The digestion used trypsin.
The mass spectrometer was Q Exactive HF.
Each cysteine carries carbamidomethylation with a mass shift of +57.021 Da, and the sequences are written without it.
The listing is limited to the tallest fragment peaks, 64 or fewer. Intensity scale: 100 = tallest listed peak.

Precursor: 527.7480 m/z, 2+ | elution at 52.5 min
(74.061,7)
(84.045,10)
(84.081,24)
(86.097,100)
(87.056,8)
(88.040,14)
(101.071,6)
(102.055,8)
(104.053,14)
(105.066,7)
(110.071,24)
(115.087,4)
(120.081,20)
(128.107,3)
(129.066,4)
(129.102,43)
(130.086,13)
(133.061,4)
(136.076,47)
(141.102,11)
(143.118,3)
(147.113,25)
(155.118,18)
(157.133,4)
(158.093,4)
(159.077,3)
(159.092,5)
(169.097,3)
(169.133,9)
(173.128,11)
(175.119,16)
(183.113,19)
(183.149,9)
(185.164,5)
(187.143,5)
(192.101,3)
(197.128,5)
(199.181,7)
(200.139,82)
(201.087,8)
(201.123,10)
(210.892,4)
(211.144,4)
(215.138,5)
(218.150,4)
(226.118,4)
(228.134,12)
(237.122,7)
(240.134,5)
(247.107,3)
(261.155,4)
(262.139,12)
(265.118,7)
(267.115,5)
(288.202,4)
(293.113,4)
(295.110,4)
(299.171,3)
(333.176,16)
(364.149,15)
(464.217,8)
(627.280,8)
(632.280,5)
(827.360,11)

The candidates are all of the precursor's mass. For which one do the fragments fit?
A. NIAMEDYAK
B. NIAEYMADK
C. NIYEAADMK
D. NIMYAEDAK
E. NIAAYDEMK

Option B. The b and y ions that match come to 5 for A, 8 for B, 4 for C, 5 for D and 4 for E.

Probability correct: 99%
Annotation: Imm-L/I = 86.10 | a2 = 200.14 | Imm-Y = 136.08 | y1-H2O = 129.10 | y1 = 147.11 | Imm-K-NH3 = 84.08 | y3 = 333.18 | internal AEY = 364.15 | Imm-D = 88.04 | Imm-M = 104.05 | y1-NH3 = 130.09 | y2 = 262.14 | b2 = 228.13 | y7 = 827.36 | Imm-E-H2O = 84.05 | a1 = 87.06 | y5 = 627.28 | internal AE = 201.09 | y4 = 464.22 | Imm-E = 102.06 | internal EY-CO = 265.12 | internal YM-CO = 267.12 | internal EY = 293.11 | internal YM = 295.11 | b3 = 299.17